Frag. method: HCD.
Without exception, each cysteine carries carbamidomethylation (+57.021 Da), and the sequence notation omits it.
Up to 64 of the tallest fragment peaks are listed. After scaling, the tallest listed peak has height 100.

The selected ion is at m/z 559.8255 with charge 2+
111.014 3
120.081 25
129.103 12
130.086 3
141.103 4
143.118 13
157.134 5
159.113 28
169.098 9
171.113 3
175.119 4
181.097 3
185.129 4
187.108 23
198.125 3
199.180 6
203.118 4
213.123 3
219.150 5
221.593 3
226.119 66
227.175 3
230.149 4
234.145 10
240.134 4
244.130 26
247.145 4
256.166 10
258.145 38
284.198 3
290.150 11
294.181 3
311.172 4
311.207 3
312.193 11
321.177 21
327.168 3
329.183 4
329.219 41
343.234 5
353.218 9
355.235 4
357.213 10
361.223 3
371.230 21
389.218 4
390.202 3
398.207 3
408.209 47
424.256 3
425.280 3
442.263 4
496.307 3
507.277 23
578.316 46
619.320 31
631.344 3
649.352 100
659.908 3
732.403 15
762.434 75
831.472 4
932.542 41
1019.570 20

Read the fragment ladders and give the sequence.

Neutral mass 1117.636 Da (precursor m/z 559.8255, 2+).

For the y series, read from the C-terminus and start from water plus a proton (19.018):
y2 234.145: +215.127 = tentatively K + S, order unknown
y3 321.177: +87.032 = S
y4 408.209: +87.032 = S
y5 507.277: +99.068 = V
y6 578.316: +71.039 = A
y7 649.352: +71.036 = A
y8 762.434: +113.082 = L/I
y10 932.542: +170.108 = tentatively A + V, or G + L/I, order unknown
y11 1019.570: +87.028 = S
What is left from the last y ion to MH+: 99.07 = V

b series, read from the N-terminus, starting from a proton (1.007):
b2 187.108: +186.101 = tentatively S + V, order unknown
b3 244.130: +57.022 = G
b4 357.213: +113.083 = L/I

Sequence with mass gaps: VSGLLAAVSS[215.127 Da]. L = Leu or Ile.

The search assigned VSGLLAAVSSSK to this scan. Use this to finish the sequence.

- SK: calculated 215.127, observed 215.127
Its calculated mass is 1117.634 Da, and the precursor gives 1117.636.

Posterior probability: 99%
Fragment ions: y7 = 649.352, y8 = 762.434, b3-18 = 226.119, y4 = 408.209, y6 = 578.316, a4 = 329.219, y10 = 932.542, int. SGL = 258.145, a2 = 159.113, b3 = 244.130, y5 = 507.277, b2 = 187.108, y3 = 321.177, int. SGLL = 371.230, y11 = 1019.570, int. GL-28 = 143.118, y1-18 = 129.103, y2 = 234.145, int. LAA = 256.166, b4 = 357.213, b2-18 = 169.098, int. LL-28 = 199.180, int. LA-28 = 157.134, int. LA = 185.129, int. AAVS = 329.183, int. GLLA = 355.235, int. SGL-18 = 240.134, y4-18 = 390.202, int. LL = 227.175, int. GL = 171.113, y1-17 = 130.086, y7-18 = 631.344, int. GLL = 284.198